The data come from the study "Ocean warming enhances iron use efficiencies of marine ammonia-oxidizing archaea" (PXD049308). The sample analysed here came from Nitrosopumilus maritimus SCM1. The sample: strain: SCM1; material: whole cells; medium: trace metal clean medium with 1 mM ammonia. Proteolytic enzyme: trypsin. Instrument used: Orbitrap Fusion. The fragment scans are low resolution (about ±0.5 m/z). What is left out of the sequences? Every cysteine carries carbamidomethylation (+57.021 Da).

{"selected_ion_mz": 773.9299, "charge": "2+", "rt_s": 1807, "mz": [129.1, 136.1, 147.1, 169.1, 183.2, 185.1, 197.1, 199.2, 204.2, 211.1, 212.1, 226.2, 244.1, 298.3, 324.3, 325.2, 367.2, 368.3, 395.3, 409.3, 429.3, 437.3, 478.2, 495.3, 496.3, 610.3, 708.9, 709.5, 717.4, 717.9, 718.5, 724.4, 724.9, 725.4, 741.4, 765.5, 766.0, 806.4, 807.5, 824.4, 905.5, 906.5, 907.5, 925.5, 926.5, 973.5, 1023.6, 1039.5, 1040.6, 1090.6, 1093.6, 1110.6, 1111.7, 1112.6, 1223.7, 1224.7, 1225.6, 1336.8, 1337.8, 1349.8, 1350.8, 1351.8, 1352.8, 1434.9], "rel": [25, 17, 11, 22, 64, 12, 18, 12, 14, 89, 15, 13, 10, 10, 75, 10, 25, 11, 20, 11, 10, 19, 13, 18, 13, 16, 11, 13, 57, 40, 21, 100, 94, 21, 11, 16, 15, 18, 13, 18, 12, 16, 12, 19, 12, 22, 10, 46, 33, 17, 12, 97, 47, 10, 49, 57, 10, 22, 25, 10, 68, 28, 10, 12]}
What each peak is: 147.1 y1 +K; 204.2 y2 +G; 367.2 y3 +Y; 495.3 y4 +Q; 610.3 y5 +D; 824.4 y7 +TL; 925.5 y8 +T; 1039.5 y9 +N; 1110.6 y10 +A; 1223.7 y11 +I; 1336.8 y12 +I; 717.4 y13++ +P; 211.1 b2 +IP; 324.3 b3 +I; 437.3 b4 +I; 129.1 y1-H2O; 478.2 y4-NH3; 1093.6 y10-NH3; 183.2 a2; 409.3 a4; 136.1 imm(Y); 926.5 y8 13C; 1040.6 y9 13C; 1111.7 y10 13C
Putative peptide: IPIIANTTLDQYGK (0.99)
Calculated monoisotopic mass: 1545.8403 Da | Bond coverage: 12 of 13 | Source protein: methionine synthase (Nmar_1268, A9A1I5) | Protein positions: 190-203 | Precursor neutral mass: 1545.845 Da | Order taken from the database: T8-L9